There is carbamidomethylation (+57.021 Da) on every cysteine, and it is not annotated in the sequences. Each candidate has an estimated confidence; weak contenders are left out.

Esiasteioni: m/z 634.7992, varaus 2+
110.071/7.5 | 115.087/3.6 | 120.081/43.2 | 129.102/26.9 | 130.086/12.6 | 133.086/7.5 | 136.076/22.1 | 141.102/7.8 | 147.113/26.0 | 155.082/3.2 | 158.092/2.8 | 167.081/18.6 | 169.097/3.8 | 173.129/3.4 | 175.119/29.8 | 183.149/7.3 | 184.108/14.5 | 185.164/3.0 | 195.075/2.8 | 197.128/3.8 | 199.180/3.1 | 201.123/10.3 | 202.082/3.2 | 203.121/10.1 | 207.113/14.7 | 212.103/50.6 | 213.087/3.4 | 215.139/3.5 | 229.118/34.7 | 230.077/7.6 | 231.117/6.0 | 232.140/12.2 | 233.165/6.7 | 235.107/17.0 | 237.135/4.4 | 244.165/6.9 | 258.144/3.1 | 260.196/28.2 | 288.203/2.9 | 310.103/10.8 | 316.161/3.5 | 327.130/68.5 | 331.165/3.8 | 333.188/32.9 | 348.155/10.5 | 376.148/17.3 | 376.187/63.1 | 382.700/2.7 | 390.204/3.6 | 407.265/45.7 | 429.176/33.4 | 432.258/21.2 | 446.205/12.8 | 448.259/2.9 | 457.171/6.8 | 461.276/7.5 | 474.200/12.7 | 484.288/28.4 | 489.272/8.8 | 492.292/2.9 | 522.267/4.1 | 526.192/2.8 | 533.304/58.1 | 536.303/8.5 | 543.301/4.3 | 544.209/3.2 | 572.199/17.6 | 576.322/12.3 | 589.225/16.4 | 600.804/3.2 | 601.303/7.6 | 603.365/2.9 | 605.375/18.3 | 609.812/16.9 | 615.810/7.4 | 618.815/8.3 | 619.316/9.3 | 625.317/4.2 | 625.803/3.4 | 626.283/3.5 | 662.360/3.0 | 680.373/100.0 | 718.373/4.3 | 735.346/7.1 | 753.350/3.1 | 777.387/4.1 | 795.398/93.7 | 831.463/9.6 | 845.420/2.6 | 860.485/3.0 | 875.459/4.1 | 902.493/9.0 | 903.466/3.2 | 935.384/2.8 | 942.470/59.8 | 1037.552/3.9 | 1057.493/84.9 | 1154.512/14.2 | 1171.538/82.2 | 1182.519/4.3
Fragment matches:
175.12 y1
232.14 y2
333.19 y3
432.26 y4
533.30 y5
680.37 y6
795.40 y7
942.47 y8
1057.49 y9
1171.54 y10
212.10 b2
327.13 b3
474.20 b4
589.23 b5
158.09 y1-NH3
316.16 y3-NH3
662.36 y6-H2O
777.39 y7-H2O
1154.51 y10-NH3
195.08 b2-NH3
310.10 b3-NH3
457.17 b4-NH3
572.20 b5-NH3
184.11 a2
446.21 a4
626.28 precursor-NH3^2
173.13 int. TV-CO
201.12 int. TV
202.08 int. ND-CO
230.08 int. ND
258.14 int. VTG
120.08 immonium F
Suggested sequence: PNDFDFTVTGR
Chance of being right: 0.99
Modified residues: none; Calculated mass: 1267.5833 Da; Neutral mass: 1267.584 Da; Residues whose order the peaks leave open: none

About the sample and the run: Sample: Homo sapiens. Dissociation method: HCD.